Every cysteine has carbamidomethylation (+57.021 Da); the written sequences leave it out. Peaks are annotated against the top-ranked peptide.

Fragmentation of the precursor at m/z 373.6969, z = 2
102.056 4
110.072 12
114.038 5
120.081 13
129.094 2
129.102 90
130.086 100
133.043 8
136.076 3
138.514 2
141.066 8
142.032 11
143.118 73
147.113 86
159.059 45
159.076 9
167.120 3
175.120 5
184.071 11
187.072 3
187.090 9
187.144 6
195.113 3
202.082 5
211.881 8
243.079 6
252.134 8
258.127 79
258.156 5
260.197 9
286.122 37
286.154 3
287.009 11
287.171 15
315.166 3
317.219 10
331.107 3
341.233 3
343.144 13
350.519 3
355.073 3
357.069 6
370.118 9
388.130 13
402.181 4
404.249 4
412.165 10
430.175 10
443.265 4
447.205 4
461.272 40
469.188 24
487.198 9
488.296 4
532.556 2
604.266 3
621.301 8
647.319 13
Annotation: y(1) +K = 147.113, y(2) +L = 260.197, y(3) +G = 317.219, y(4) +S = 404.249, y(5) +G = 461.272, y(6) +C = 621.301, b(2) +(+26)-VC = 286.122, b(3) +G = 343.144, b(4) +S = 430.175, b(5) +G = 487.198, y(1)-H2O = 129.102, y(1)-NH3 = 130.086, y(5)-H2O = 443.265, b(4)-H2O = 412.165, b(5)-H2O = 469.188, a(2) = 258.127, a(4) = 402.181, int. GSG-H2O = 184.071, int. GSG = 202.082, int. GSGL = 315.166, immonium C(cam) = 133.043
Interpretation: (+26)-VCGSGLK, probability 90%
Error: -0.0 ppm
Matched intensity: 63%
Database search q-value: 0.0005
From protein: Acetyl-CoA acetyltransferase (phaA, P14611)
Position in protein: 87-93
Observed mass: 745.379 Da
Order taken from the database: none

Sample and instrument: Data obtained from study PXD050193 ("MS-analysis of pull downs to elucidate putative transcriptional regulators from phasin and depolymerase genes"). The sample analysed here came from Cupriavidus necator H16. Sample conditions: strain: Re2058/pCB113 (derived from H16); material: promoter pull-down eluate from crude protein extract; medium: mineral salts medium with canola oil and urea; treatment: promoter DNA pull-down. Proteolytic enzyme: trypsin. Spectra were acquired on Q Exactive HF. The peak lists were processed by MaxQuant, which moves fragments of known charge to their 1+ m/z.